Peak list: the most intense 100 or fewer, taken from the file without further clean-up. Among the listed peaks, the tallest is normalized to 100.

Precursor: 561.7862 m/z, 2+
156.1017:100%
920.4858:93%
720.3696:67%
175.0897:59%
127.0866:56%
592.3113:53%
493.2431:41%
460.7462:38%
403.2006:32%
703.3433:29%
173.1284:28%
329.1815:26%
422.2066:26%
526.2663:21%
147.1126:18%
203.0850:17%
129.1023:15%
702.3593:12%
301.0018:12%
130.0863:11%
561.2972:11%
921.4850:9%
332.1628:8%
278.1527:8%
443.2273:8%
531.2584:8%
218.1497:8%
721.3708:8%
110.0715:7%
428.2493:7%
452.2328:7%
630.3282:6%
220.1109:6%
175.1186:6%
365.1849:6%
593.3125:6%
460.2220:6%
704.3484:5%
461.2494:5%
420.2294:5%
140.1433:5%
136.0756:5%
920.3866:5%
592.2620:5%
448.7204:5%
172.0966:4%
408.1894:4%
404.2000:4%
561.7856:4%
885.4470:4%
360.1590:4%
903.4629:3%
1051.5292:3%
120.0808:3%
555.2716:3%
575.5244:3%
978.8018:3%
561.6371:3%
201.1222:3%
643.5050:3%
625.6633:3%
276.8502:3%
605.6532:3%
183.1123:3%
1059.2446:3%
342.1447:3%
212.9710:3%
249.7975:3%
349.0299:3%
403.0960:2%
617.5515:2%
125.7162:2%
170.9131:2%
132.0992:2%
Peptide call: AMK(+72.02)QVAGSMK (prob. 0.90)
Mods: lactylation on K3; Precursor error: +0.5 ppm; Share of listed intensity explained: 66%; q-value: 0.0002; From protein: ATP synthase subunit alpha (LOC113206634, A0A482JNV8); Order not shown by the fragments: none
Peak annotations: 129.10 y(1)-18; 130.09 y(1)-17; 147.11 y(1); 175.09 a(2); 203.09 b(2); 278.15 y(2); 329.18 int. K(+72.02)Q; 332.16 int. MK(+72.02); 365.18 y(3); 403.20 b(3); 404.20 b(3) isotope; 422.21 y(4); 428.25 int. K(+72.02)QV; 452.23 y(8)-17(2+); 460.22 int. MK(+72.02)Q; 460.75 y(8)(2+); 461.25 y(8)(2+) isotope; 493.24 y(5); 526.27 y(9)(2+); 531.26 b(4); 561.79 p(2+); 592.31 y(6); 593.31 y(6) isotope; 630.33 b(5); 702.36 y(7)-18; 703.34 y(7)-17; 704.35 y(7)-17 isotope; 720.37 y(7); 721.37 y(7) isotope; 903.46 y(8)-17; 920.49 y(8); 921.49 y(8) isotope; 1051.53 y(9)

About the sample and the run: The sample was obtained from Frankliniella sp. BIOUG14947-G11. The sample: material: whole insect; extract: anti-lactyllysine immunoaffinity enrichment. Digestion was done with trypsin. For these measurements the instrument was Q Exactive HF and fragmentation was done by HCD.